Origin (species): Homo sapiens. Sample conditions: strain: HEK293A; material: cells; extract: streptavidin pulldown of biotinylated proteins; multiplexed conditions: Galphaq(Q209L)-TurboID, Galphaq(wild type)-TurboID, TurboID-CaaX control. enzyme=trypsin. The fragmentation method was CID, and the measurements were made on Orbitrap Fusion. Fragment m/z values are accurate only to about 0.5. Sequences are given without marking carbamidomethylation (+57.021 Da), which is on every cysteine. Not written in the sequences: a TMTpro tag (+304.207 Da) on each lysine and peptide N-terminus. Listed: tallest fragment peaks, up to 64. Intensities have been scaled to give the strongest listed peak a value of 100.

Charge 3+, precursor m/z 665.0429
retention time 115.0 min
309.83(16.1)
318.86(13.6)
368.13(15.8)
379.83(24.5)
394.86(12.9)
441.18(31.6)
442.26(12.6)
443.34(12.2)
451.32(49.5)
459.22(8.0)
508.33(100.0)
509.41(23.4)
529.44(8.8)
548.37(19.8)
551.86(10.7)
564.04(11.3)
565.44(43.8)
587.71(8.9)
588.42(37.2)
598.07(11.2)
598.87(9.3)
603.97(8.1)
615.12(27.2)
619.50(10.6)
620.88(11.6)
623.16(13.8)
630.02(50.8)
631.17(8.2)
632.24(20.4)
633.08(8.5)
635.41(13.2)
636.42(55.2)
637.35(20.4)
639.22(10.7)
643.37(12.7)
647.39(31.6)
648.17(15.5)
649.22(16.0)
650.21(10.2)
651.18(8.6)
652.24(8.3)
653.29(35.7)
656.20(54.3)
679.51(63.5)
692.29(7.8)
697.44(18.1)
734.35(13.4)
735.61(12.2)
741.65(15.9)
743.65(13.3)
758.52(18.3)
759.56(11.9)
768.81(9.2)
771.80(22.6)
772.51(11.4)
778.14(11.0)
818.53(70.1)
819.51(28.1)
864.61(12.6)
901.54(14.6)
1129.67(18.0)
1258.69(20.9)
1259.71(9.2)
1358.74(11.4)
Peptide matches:
1. VDIN(deam)APDVEVQGK (probable)
PTMs: deamidation on N4
Explained intensity: 49%
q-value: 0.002
Protein: Neuroblast differentiation-associated protein AHNAK (AHNAK, Q09666)
Position in protein: 3385-3397
Protein's organism: Homo sapiens
Precursor neutral mass: 1992.107 Da
Residues the ladder does not order: V1-A5, P6-V8
Peak assignments: 318.86 [y3(2+)], 451.32 [y1], 508.33 [y2], 509.41 [y2 isotope], 565.44 [b8(2+)], 588.42 [y8(2+)], 620.88 [b9-18(2+)], 630.02 [b9(2+)], 636.42 [y3], 637.35 [y3 isotope], 679.51 [b10(2+)], 735.61 [y4], 743.65 [b11(2+)], 818.53 [b5], 819.51 [b5 isotope], 864.61 [y5], 1129.67 [b8], 1258.69 [b9], 1259.71 [b9 isotope]